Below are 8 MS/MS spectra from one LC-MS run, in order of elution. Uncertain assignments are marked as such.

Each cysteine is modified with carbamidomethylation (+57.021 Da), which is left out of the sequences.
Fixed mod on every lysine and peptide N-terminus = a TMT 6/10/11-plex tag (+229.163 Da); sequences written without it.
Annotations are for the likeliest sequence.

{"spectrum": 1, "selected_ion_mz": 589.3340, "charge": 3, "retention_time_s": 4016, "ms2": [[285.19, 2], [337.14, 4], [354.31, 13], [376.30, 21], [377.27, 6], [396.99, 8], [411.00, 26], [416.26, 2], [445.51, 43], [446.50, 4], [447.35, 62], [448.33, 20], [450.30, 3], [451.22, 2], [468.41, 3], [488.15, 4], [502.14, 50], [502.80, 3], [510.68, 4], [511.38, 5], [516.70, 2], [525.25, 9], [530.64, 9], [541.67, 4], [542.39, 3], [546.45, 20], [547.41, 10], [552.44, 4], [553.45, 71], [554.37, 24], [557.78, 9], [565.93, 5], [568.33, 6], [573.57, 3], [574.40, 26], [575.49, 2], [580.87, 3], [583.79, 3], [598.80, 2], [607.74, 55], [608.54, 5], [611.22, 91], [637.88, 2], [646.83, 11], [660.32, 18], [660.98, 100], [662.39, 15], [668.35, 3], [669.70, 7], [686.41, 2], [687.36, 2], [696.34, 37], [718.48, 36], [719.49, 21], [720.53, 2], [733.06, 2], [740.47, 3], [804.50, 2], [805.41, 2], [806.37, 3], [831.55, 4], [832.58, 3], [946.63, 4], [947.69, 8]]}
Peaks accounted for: 376.30 is y1 +K, 447.35 is y2 +A, 546.45 is y3 +V, 718.48 is y5 +GD, 831.55 is y6 +I, 946.63 is y7 +S[+27.9949], 530.64 is y8^2 +L, 607.74 is y10^2 +PG, 740.47 is y12^2 +EH, 416.26 is b2 +GE, 354.31 is b5^2 +HPG, 411.00 is b6^2 +L, 468.41 is b7^2 +S[+27.9949], 553.45 is b9^2 +IG, 611.22 is b10^2 +D, 660.32 is b11^2 +V, 696.34 is b12^2 +A, 525.25 is a3 or b8^2, 377.27 is y1 isotope, 448.33 is y2 isotope, 547.41 is y3 isotope, 719.49 is y5 isotope
Matches:
#1 GEHPGLS[+27.9949]IGDVAK - 90%
PTMs: formylation on S7 | Chemical formula: C72[13C]8H130N18[15N]2O24 | Share of listed intensity explained: 58% | Bond coverage: 11 of 12 | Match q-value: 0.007 | Measured neutral mass: 1764.980 Da

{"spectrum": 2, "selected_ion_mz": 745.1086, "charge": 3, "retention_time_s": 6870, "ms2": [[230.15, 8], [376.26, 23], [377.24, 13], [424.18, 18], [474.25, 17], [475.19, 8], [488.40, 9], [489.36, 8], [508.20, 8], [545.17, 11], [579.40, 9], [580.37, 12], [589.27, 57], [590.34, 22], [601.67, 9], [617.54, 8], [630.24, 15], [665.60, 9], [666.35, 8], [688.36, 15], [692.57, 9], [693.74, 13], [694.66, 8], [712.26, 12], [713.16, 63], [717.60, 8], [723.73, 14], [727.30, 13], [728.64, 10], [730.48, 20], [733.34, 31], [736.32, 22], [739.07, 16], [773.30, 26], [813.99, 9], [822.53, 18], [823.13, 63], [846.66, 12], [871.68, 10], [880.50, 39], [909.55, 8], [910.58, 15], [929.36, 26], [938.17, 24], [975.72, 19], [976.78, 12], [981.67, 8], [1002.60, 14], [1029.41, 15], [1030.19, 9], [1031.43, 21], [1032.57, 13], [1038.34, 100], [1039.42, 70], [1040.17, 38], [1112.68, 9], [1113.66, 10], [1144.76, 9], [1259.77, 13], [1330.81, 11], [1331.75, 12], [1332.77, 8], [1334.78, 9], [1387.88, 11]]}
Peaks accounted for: 376.26 is y1 +K, 733.34 is y2 +K, 846.66 is y3 +I, 975.72 is y4 +E, 601.67 is y6^2 +LL, 630.24 is y7^2 +G, 665.60 is y8^2 +A, 773.30 is y11^2 +GTG, 822.53 is y12^2 +V, 880.50 is y13^2 +D, 474.25 is b2 +ED, 589.27 is b3 +D, 688.36 is b4 +V, 1031.43 is b9, 727.30 is b5-H2O, 693.74 is b12^2 or y9^2, 739.07 is precursor-H2O^3, 590.34 is b3 isotope, 976.78 is y4 isotope, 1032.57 is b9 isotope
Matches:
#1 EDDVGTGAGLLEIKK as its M+1 isotope - 99%
PTMs: only the fixed ones | Chemical formula: C90[13C]12H173N20[15N]3O31 | Share of listed intensity explained: 34% | Bond coverage: 10 of 14 | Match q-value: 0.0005 | Source protein: T-complex protein 1 subunit gamma (CCT3, P49368) | Species: Homo sapiens | Measured neutral mass: 2232.304 Da (M+1 peak)

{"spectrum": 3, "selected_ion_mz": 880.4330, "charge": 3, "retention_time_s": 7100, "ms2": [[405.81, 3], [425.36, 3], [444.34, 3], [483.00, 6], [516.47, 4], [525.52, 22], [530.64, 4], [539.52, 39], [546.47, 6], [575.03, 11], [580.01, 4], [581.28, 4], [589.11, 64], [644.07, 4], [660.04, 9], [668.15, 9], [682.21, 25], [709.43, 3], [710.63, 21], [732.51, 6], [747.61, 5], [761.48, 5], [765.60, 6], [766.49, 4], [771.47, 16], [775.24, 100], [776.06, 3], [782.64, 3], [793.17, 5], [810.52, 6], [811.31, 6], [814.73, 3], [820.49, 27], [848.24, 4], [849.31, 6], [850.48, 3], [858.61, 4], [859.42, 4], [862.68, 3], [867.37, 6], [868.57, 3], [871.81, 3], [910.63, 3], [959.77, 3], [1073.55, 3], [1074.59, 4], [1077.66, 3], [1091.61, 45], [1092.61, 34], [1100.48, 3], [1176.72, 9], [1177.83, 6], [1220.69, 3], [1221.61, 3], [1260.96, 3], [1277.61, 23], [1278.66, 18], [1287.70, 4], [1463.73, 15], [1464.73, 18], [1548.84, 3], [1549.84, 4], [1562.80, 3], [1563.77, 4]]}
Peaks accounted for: 1091.61 is y10, 546.47 is y10^2, 1277.61 is y12 +GE, 1463.73 is y13 +W, 732.51 is y13^2, 1562.80 is y14 +V, 444.34 is b2 +VD, 581.28 is b3 +H, 709.43 is b4 +Q, 810.52 is b5 +T, 405.81 is b5^2, 867.37 is b6 +G, 483.00 is b7^2 +P, 1077.66 is b8 +I, 539.52 is b8^2, 1176.72 is b9 +V, 589.11 is b9^2, 682.21 is b10^2 +W, 710.63 is b11^2 +G, 1548.84 is b12 +E, 775.24 is b12^2, 959.77 is b16^2, 820.49 is b21^3, 1073.55 is y10-H2O, 1074.59 is y10-NH3, 771.47 is y21^3 or b20^3, 868.57 is b6 isotope, 1092.61 is y10 isotope, 1177.83 is b9 isotope, 1278.66 is y12 isotope, 1549.84 is b12 isotope, 1563.77 is y14 isotope
Matches:
#1 VDHQTGPIVWGEPGTNGQHAFY - 99%
PTMs: only the fixed ones | Chemical formula: C117[13C]4H172N31[15N]O35 | Share of listed intensity explained: 75% | Bond coverage: 13 of 21 | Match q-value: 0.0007 | Source protein: Glucose-6-phosphate isomerase (GPI, P06744) | Species: Homo sapiens | Measured neutral mass: 2638.277 Da

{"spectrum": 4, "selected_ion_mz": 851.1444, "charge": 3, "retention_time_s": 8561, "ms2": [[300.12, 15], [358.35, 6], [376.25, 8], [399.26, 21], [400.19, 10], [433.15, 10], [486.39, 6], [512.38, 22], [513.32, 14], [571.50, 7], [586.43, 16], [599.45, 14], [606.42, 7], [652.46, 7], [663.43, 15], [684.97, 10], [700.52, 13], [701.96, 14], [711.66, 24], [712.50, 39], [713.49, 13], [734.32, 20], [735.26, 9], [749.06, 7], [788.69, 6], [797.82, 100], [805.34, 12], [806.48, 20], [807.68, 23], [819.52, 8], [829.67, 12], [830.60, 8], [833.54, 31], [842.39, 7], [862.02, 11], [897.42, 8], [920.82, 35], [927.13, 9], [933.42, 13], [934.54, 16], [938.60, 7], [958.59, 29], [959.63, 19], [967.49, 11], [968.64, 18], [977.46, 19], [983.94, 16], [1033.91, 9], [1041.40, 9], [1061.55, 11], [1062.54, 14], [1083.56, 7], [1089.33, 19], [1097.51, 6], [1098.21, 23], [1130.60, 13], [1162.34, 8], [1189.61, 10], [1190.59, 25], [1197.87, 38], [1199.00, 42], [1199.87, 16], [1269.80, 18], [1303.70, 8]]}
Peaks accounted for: 376.25 is y1 +K, 586.43 is y3 +PL, 700.52 is y4 +N, 829.67 is y5 +E, 958.59 is y6 +E, 1130.60 is y8 +GD, 807.68 is y12^2, 920.82 is y14^2 +PE, 977.46 is y15^2 +I, 1033.91 is y16^2 +L, 1097.51 is y17^2 +Q, 486.39 is b2 +QQ, 599.45 is b3 +L, 712.50 is b4 +I, 938.60 is b6 +PE, 711.66 is b10^2, 797.82 is b12^2 +GD, 862.02 is b13^2 +E, 983.94 is b15^2 +EN, 788.69 is b12-H2O^2, 571.50 is a3, 713.49 is b4 isotope, 830.60 is y5 isotope, 959.63 is y6 isotope
Matches:
#1 QQLIPELVRN[+0.9840]GDEENPLK - 95%
PTMs: deamidation on N10 | Chemical formula: C106[13C]8H189N27[15N]2O36 | Share of listed intensity explained: 44% | Bond coverage: 11 of 17 | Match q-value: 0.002 | Source protein: RNA-binding protein 5 (RBM5, P52756) | Species: Homo sapiens | Measured neutral mass: 2550.411 Da

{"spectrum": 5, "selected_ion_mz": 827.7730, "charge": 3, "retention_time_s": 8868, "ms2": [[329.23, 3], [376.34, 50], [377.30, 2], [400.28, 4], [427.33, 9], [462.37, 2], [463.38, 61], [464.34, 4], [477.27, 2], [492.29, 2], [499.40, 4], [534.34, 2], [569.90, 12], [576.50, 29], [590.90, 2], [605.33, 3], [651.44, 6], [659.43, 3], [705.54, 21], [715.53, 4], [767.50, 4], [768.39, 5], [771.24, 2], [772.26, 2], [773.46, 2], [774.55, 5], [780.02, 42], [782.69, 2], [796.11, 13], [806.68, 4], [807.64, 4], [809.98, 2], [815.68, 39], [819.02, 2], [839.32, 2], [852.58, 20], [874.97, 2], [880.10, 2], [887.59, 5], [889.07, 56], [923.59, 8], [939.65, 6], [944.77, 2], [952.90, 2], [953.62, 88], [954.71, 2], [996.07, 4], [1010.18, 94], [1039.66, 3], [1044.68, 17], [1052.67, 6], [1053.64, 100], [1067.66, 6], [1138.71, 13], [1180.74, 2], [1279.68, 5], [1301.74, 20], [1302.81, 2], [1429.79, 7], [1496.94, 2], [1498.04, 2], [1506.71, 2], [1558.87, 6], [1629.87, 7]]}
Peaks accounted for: 376.34 is y1 +K, 463.38 is y2 +S, 576.50 is y3 +I, 705.54 is y4 +E, 852.58 is y5 +F, 923.59 is y6 +A, 462.37 is y6^2, 1052.67 is y7 +E, 1180.74 is y8 +Q, 590.90 is y8^2, 400.28 is b2 +GI, 499.40 is b3 +V, 939.65 is b7, 1067.66 is b8 +Q, 1138.71 is b9 +A, 569.90 is b9^2, 1301.74 is b10 +Y, 651.44 is b10^2, 1429.79 is b11 +Q, 715.53 is b11^2, 1558.87 is b12 +E, 780.02 is b12^2, 1629.87 is b13 +A, 815.68 is b13^2, 889.07 is b14^2 +F, 953.62 is b15^2 +E, 1010.18 is b16^2 +I, 1053.64 is b17^2 +S, 1044.68 is b17-H2O^2, 1039.66 is a8, 377.30 is y1 isotope, 464.34 is y2 isotope, 1302.81 is b10 isotope
Matches:
#1 GIVD[-18.0106]QSQQAYQEAFEISK - 55%
#2 GIVDQS[-18.0106]QQAYQEAFEISK - 30%
Source protein: 14-3-3 protein zeta/delta (YWHAZ, P63104) | Species: Homo sapiens | Measured neutral mass: 2480.297 Da

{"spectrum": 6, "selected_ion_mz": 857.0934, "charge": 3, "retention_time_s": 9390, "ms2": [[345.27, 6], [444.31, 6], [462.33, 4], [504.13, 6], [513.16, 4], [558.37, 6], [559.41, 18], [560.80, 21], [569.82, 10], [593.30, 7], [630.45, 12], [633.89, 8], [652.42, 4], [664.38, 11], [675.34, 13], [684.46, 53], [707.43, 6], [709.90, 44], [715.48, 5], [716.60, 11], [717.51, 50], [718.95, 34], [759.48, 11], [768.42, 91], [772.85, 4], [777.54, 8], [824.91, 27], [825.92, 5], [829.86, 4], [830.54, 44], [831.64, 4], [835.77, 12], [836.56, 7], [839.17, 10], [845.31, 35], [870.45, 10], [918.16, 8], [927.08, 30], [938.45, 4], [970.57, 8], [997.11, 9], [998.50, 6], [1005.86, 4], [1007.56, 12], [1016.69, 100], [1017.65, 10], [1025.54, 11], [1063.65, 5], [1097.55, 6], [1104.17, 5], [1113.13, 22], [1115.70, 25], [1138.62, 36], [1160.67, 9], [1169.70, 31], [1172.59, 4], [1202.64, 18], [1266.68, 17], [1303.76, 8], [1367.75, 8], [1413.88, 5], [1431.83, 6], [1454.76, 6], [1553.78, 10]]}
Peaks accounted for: 345.27 is y3 +LGR, 559.41 is y5 +DV, 630.45 is y6 +A, 717.51 is y7 +S, 830.54 is y8 +L, 1016.69 is y10 +N[+0.9840]A, 1115.70 is y11 +V, 558.37 is y11^2, 1202.64 is y12 +S, 1303.76 is y13 +T, 652.42 is y13^2, 1431.83 is y14 +Q, 716.60 is y14^2, 845.31 is y17^2 +GSI, 462.33 is b2 +TM, 593.30 is b3 +M, 664.38 is b4 +A, 938.45 is b7 +CGG, 1025.54 is b8 +S, 1138.62 is b9 +I, 569.82 is b9^2, 1266.68 is b10 +Q, 633.89 is b10^2, 1367.75 is b11 +T, 684.46 is b11^2, 1454.76 is b12 +S, 1553.78 is b13 +V, 777.54 is b13^2, 870.45 is b15^2 +N[+0.9840]A, 927.08 is b16^2 +L, 970.57 is b17^2 +S, 1063.65 is b19^2 +AD, 1113.13 is b20^2 +V, 1169.70 is b21^2 +L, 1413.88 is y14-H2O, 707.43 is y14-H2O^2, 1007.56 is b8-H2O, 675.34 is b11-H2O^2, 718.95 is b12-H2O^2, 768.42 is b13-H2O^2, 918.16 is b16-H2O^2, 997.11 is b18-H2O^2, 1104.17 is b20-H2O^2, 1160.67 is b21-H2O^2, 831.64 is y8 isotope, 1017.65 is y10 isotope
Matches:
#1 TMMACGGSIQTSVN[+0.9840]ALSADVLGR - 95%
PTMs: deamidation on N14 | Chemical formula: C102[13C]4H182N29[15N]O37S3 | Share of listed intensity explained: 82% | Bond coverage: 18 of 22 | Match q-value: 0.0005 | Source protein: T-complex protein 1 subunit eta (CCT7, Q99832) | Species: Homo sapiens | Measured neutral mass: 2568.258 Da

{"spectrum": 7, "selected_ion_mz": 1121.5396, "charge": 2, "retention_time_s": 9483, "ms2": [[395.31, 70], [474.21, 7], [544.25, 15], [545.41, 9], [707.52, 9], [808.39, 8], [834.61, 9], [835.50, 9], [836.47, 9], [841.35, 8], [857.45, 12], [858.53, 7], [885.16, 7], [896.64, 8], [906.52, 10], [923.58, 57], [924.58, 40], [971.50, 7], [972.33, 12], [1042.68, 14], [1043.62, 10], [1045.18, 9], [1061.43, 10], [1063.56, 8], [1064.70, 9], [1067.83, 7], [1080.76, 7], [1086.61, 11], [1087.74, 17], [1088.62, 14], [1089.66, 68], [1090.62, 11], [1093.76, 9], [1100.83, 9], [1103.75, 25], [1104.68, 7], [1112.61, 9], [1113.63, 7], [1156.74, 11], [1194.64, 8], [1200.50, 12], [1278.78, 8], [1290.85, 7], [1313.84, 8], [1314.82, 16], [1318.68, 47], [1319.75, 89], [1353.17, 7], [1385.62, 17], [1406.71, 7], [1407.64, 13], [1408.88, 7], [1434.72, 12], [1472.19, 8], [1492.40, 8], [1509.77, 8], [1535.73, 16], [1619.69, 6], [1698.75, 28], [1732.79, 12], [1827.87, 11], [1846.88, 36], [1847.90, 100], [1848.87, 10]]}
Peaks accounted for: 395.31 is y3 +GYR, 857.45 is y7, 1156.74 is y10 +IN[+0.9840]A, 1319.75 is y11 +Y, 1434.72 is y12 +D, 1535.73 is y13 +T, 1698.75 is y14 +Y, 1827.87 is y15 +E, 544.25 is b3 +GQE, 707.52 is b4 +Y, 808.39 is b5 +T, 923.58 is b6 +D, 1086.61 is b7 +Y, 1314.82 is b9 +IN[+0.9840], 1385.62 is b10 +A, 1619.69 is b12 +SF, 1732.79 is b13 +I, 1847.90 is b14 +D, 906.52 is b6-NH3, 1112.61 is precursor-H2O^2, 858.53 is y7 isotope, 924.58 is b6 isotope, 1848.87 is b14 isotope
Matches:
#1 GQEYTDYIN[+0.9840]ASFIDGYR - 90%
PTMs: deamidation on N9 | Chemical formula: C98[13C]4H145N22[15N]O34 | Share of listed intensity explained: 53% | Bond coverage: 11 of 16 | Source protein: Receptor-type tyrosine-protein phosphatase epsilon (PTPRE, P23469) | Species: Homo sapiens | Measured neutral mass: 2241.065 Da

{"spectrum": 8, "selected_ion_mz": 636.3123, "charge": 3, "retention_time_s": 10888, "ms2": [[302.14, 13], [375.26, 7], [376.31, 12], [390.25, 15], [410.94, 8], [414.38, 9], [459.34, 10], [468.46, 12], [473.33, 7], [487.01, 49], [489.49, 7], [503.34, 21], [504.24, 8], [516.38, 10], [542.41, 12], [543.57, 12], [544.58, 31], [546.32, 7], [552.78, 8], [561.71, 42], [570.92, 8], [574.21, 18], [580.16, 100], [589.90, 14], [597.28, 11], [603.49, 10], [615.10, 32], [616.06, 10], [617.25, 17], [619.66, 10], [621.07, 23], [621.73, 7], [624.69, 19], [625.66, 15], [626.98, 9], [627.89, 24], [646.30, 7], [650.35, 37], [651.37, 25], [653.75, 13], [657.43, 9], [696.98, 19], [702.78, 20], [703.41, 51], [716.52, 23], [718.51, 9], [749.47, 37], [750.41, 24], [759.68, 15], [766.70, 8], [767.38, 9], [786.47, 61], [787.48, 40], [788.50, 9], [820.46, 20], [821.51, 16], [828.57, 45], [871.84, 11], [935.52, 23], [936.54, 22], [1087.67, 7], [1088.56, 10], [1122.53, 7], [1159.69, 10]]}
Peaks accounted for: 390.25 is y3 +HSF, 503.34 is y4 +L, 650.35 is y5 +M[+15.9949], 749.47 is y6 +V, 375.26 is y6^2, 820.46 is y7 +A, 410.94 is y7^2, 935.52 is y8 +D, 468.46 is y8^2, 561.71 is y9^2 +W, 414.38 is b2 +AL, 542.41 is b3 +Q, 657.43 is b4 +D, 786.47 is b5 +E, 487.01 is b6^2 +W, 1087.67 is b7 +D, 544.58 is b7^2, 580.16 is b8^2 +A, 759.68 is b11^2 +VM[+15.9949]L, 570.92 is b8-H2O^2, 504.24 is y4 isotope, 787.48 is b5 isotope
Matches:
#1 ALQDEWDAVM[+15.9949]LHSF - 99%
PTMs: oxidation on M10 | Chemical formula: C83[13C]4H128N19[15N]O26S | Share of listed intensity explained: 47% | Bond coverage: 10 of 13 | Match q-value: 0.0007 | Source protein: Pre-mRNA-processing factor 19 (PRPF19, Q9UMS4) | Species: Homo sapiens | Measured neutral mass: 1905.915 Da

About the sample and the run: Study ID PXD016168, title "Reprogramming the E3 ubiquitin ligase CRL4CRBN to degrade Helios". The biological source of the sample is Homo sapiens. Recorded for this sample: run type: fraction series; strain: Jurkat; material: cells; health: T-cell acute lymphoblastic leukemia cell line; time: 4 hours; tmt channels: vehicle (DMSO) x3, ALV1 1 µM, ALV2 1 µM; fraction: 16. The digestion used trypsin. Instrument and fragmentation method: Orbitrap Fusion Lumos, CID. Fragment masses are of low resolution, good to about 0.5 m/z.